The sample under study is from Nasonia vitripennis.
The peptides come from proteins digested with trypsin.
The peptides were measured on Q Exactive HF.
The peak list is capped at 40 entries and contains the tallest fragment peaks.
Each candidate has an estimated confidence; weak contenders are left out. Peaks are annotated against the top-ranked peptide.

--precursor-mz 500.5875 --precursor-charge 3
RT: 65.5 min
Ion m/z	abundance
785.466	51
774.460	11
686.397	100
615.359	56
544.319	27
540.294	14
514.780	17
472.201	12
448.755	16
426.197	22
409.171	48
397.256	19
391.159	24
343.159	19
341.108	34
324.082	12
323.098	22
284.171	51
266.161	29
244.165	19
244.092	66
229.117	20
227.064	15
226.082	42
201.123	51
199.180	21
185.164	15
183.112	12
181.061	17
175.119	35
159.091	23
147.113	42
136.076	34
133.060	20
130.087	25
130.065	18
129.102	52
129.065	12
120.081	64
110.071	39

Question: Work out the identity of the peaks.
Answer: immonium H (110.071) | immonium F (120.081) | y1-18 (129.102) | y1-17 (130.087) | y1 (147.113) | int. DI-28 (201.123) | b2-18 (226.082) | b2-17 (227.064) | int. DI (229.117) | b2 (244.092) | y2-18 (266.161) | y2 (284.171) | b3-18 (341.108) | int. NDI (343.159) | y3 (397.256) | y8-17(2+) (448.755) | b4 (472.201) | y9(2+) (514.780) | y4 (544.319) | y5 (615.359) | y6 (686.397) | y7 (785.466)

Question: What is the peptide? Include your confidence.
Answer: ENDIDQVAAFIHK (99%)

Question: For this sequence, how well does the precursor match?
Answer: theoretical_mz=500.5878; error=-0.6 ppm.

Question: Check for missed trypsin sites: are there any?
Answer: No missed cleavages.

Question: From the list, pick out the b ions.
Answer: b2 and b4.

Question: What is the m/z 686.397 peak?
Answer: m/z 686.397 is due to y6, that is, the last 6 residues (AAFIHK), charge 1+.